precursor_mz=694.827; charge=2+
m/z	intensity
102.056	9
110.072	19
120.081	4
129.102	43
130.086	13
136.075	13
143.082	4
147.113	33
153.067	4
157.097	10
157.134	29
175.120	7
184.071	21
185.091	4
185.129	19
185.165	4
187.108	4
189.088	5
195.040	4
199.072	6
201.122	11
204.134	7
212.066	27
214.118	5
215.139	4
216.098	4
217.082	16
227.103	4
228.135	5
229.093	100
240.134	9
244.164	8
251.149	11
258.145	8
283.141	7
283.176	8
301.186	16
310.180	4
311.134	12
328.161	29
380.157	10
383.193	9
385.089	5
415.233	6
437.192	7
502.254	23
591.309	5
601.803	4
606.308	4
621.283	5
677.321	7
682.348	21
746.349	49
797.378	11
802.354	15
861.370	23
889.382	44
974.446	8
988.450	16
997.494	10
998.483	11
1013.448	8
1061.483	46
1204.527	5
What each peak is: 147.113 -> y1+, 204.134 -> y2+, 301.186 -> y3+, 415.233 -> y4+, 502.254 -> y5+, 746.349 -> y7+, 861.370 -> y8+, 974.446 -> y9+, 1061.483 -> y10+, 229.093 -> b2+, 328.161 -> b3+, 129.102 -> y1-H2O+, 130.086 -> y1-NH3+, 187.108 -> y2-NH3+, 283.176 -> y3-H2O+, 682.348 -> y7-CH4SO+, 797.378 -> y8-CH4SO+, 997.494 -> y10-CH4SO+, 212.066 -> b2-NH3+, 311.134 -> b3-NH3+, 201.122 -> int. SI, 214.118 -> int. NV
Peptide call: NNVSIDPM(ox)SNPGK
How sure: secure
Competing matches: none
Modifications: oxidation on M8
Explained intensity: 56%
From protein: Myomesin-1 (myom1b, A0A8M6Z7G3)
Protein's organism: Danio rerio
Observed mass: 1387.639 Da

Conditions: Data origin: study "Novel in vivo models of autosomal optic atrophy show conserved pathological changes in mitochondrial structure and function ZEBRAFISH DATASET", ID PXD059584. Sample: Danio rerio. The study tests how loss of Opa1, the gene behind autosomal optic atrophy, affects mitochondrial proteins in vivo, using zebrafish opa1 crispant larvae. Heads of opa1 crispant and buffer-injected control larvae at about 123 hours post fertilisation were compared by label-free proteomics. Enzyme used for proteolysis: trypsin. Source instrument: Q Exactive. Fragment peaks have been charge-reduced to 1+ wherever their charge could be determined.